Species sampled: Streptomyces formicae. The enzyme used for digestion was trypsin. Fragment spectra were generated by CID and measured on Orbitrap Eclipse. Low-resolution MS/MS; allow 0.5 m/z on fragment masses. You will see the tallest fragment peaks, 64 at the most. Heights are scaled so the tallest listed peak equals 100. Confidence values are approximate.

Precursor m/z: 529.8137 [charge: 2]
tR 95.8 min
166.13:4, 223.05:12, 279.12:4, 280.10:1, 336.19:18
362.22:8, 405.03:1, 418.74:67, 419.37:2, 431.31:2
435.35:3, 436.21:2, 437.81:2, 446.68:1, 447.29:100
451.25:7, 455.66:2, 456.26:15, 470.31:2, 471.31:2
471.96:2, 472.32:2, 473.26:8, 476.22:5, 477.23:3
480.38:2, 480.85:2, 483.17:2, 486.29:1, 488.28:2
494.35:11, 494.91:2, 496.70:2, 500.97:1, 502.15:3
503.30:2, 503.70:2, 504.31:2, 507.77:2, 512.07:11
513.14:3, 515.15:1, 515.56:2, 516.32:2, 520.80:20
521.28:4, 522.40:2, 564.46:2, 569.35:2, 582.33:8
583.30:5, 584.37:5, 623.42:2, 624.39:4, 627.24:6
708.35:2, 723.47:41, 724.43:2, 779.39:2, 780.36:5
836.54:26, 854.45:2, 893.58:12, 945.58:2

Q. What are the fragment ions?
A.
y(1) +F	166.13
y(2) +G	223.05
y(3) +I	336.19
y(4) +V	435.35
b(1) +[+304.2071]-G	362.22
b(3) +VY	624.39
b(4) +V	723.47
b(5) +I	836.54
b(6) +G	893.58
parent-H2O++	520.80
b(4) M+1	724.43

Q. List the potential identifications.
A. [+304.2071]-GVYVIGF - firm

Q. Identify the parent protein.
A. 2-amino-3-ketobutyrate coenzyme A ligase (kbl, A0A291QKF1), residues 352 to 358.

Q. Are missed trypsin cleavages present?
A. No missed cleavages.

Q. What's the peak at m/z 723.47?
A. The m/z 723.47 peak is b(4), meaning the first 4 residues (GVYV), charge 1+.

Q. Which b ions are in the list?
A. b1, b3, b4, b5 and b6.